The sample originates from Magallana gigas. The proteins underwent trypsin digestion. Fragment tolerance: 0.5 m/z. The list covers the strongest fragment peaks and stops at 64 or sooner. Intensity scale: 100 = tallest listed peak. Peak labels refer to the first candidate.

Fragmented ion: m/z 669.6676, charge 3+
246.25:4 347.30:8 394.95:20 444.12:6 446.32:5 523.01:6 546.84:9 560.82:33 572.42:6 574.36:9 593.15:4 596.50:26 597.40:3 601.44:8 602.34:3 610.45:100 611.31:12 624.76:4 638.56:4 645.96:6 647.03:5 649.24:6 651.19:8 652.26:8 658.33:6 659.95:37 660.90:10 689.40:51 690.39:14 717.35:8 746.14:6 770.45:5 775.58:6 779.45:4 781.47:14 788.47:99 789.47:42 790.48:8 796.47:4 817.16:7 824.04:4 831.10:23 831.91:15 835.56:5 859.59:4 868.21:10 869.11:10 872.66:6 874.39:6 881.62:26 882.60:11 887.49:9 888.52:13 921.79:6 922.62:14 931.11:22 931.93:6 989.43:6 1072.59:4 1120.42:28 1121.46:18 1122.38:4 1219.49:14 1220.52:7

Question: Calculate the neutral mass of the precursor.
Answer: Evaluating 3 × (m/z − 1.00728) gives 2005.981 Da.

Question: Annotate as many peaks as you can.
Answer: 246.25 = y2 | 347.30 = y3 | 446.32 = y4 | 574.36 = y5 | 689.40 = y6 | 788.47 = y7 | 394.95 = y7++ | 887.49 = y8 | 624.76 = y11++ | 874.39 = b7 | 989.43 = b8 | 1120.42 = b9 | 560.82 = b9++ | 1219.49 = b10 | 610.45 = b10++ | 659.95 = b11++ | 717.35 = b12++ | 781.47 = b13++ | 831.10 = b14++ | 881.62 = b15++ | 931.11 = b16++ | 770.45 = y7-H2O | 601.44 = b10-H2O++ | 690.39 = y6 13C | 789.47 = y7 13C | 1121.46 = b9 13C | 1220.52 = b10 13C

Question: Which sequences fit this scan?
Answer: FVDHIFDDMVVDQVTVK
Estimated probability: 0.99
Not ruled out: none

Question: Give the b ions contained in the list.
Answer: b7, b8, b9, b10, b11, b12, b13, b14, b15 and b16.

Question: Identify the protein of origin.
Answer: Dolichyl-diphosphooligosaccharide--protein glycosyltransferase subunit 1 (CGI_10023347, K1QWZ6), residues 349 to 365 (shared; other genes: 3).

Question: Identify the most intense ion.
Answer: At m/z 610.45: b10++, corresponding to the first 10 residues (FVDHIFDDMV), charge 2+.

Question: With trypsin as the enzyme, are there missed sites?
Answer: None were missed.